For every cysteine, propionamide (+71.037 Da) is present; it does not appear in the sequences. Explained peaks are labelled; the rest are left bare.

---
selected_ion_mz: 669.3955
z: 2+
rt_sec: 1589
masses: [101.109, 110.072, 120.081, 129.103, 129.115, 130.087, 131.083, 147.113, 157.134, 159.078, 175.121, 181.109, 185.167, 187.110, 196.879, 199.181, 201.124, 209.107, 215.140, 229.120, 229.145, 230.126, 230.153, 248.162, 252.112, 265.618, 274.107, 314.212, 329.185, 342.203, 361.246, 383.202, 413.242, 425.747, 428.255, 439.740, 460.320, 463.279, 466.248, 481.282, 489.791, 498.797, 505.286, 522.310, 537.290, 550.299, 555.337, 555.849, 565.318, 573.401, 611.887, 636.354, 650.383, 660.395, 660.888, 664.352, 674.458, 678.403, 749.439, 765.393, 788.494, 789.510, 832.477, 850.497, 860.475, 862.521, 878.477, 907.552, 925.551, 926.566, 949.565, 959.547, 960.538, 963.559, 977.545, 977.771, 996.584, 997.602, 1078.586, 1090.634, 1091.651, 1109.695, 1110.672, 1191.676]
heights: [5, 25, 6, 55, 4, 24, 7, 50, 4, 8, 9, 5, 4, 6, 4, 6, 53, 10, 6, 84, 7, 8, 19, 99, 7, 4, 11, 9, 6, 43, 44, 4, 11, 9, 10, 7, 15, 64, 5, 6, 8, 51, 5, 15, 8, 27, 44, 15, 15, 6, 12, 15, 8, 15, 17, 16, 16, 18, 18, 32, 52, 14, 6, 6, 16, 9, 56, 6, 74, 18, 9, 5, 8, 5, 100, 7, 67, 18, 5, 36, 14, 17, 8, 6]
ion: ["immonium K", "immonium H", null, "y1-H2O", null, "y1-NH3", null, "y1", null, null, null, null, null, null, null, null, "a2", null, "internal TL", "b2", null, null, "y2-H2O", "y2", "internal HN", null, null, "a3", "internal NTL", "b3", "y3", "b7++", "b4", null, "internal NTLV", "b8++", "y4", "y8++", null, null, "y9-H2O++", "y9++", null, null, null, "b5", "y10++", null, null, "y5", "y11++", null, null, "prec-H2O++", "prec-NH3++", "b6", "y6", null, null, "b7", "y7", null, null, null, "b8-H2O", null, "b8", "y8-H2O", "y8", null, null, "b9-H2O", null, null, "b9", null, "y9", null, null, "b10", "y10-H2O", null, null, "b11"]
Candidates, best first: {"DLLAHNTLVITK": 0.99}
Molecular formula: C60H104N16O18
Precursor mass error: +3.7 ppm
Bonds covered: 11 of 11
Termini: one end was not made by the enzyme

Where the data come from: Sample organism: Desulfofundulus sp. TPOSR. The sample: strain: TPOSR (DSM 110707); genome: GCF_011393055.1; material: cells; treatment: lactate (20 mM) as electron donor; time: mid-exponential phase. Enzymatic digestion was performed using trypsin. Acquired on Orbitrap Exploris 480 with HCD.